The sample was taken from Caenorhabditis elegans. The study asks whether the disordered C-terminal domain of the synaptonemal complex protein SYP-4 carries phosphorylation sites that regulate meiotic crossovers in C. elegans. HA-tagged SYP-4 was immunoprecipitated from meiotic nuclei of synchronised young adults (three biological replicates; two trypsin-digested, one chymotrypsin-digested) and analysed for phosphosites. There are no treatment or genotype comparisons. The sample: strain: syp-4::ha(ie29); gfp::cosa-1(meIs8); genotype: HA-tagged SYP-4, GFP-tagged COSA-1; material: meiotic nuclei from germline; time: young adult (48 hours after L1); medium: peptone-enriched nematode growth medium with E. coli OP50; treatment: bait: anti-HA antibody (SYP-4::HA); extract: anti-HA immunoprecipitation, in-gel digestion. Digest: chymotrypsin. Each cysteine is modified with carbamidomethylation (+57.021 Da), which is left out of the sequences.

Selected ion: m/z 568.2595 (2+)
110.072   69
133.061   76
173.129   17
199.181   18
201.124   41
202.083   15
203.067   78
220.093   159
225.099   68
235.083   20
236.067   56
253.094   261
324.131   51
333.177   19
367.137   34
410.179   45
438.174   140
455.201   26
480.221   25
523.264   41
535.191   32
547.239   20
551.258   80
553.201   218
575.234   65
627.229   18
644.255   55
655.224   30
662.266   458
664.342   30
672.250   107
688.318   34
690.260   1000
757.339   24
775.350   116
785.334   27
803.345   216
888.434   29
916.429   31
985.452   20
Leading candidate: DHANDHIISN - 0.99
PTMs: none
Chemical formula: C46H70N16O18
Share of listed intensity explained: 87%
Backbone bonds with an ion: 8 of 9
Precursor neutral mass: 1134.504 Da
Cleavage: one end was not made by the enzyme
Residues the ladder does not order: D1-H2
Annotation: {"imm(H)": 110.072, "y1": 133.061, "int. IS-CO": 173.129, "int. IS": 201.124, "y2-H2O": 202.083, "y2-NH3": 203.067, "y2": 220.093, "a2": 225.099, "b2-H2O": 235.083, "b2": 253.094, "b3": 324.131, "y3": 333.177, "int. NDH": 367.137, "a4": 410.179, "b4": 438.174, "int. NDHI": 480.221, "b5-H2O": 535.191, "b5": 553.201, "a6": 662.266, "b6-H2O": 672.250, "b6": 690.260, "a7": 775.350, "b7-H2O": 785.334, "b7": 803.345, "a8": 888.434, "b8": 916.429, "b9-H2O": 985.452}